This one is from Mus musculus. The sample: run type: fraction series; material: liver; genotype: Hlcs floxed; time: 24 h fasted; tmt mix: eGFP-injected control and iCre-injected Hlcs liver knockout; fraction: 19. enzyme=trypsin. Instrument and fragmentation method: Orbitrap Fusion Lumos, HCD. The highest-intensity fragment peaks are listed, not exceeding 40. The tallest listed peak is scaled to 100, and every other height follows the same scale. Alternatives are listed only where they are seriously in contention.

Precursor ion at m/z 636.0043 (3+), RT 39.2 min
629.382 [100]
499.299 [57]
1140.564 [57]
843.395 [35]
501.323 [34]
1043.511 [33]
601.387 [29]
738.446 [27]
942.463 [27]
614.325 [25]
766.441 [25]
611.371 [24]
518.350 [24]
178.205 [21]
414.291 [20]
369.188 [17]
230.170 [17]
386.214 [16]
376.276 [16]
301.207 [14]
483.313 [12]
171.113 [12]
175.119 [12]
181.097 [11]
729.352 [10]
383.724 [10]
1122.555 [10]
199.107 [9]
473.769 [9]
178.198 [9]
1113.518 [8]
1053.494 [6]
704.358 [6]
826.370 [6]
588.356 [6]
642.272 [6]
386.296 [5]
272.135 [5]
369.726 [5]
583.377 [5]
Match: (tmt)-ALSQHPTVNDDLPNR
Conf.: 0.99
Modifications: a TMT 6/10/11-plex tag on the N-terminus | Monoisotopic mass: 1904.9907 Da | Mass error: +0.2 ppm | Explained intensity: 87% | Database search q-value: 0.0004 | Protein's organism: Mus musculus | Measured neutral mass: 1904.991 Da | Residues whose order the peaks leave open: P13-N14
Marked peaks: 175.119 = y1; 386.214 = y3; 499.299 = y4; 614.325 = y5; 729.352 = y6; 843.395 = y7; 942.463 = y8; 1043.511 = y9; 1140.564 = y10; 301.207 = b1; 414.291 = b2; 501.323 = b3; 629.382 = b4; 766.441 = b5; 383.724 = b5++; 704.358 = b11++; 272.135 = y2-NH3; 369.188 = y3-NH3; 826.370 = y7-NH3; 1122.555 = y10-H2O; 483.313 = b3-H2O; 611.371 = b4-H2O; 473.769 = b7-H2O++; 386.296 = a2; 601.387 = a4; 738.446 = a5; 171.113 = int. PT-CO; 181.097 = int. PT-H2O; 199.107 = int. PT; 642.272 = int. PTVNDD; 230.170 = tag ion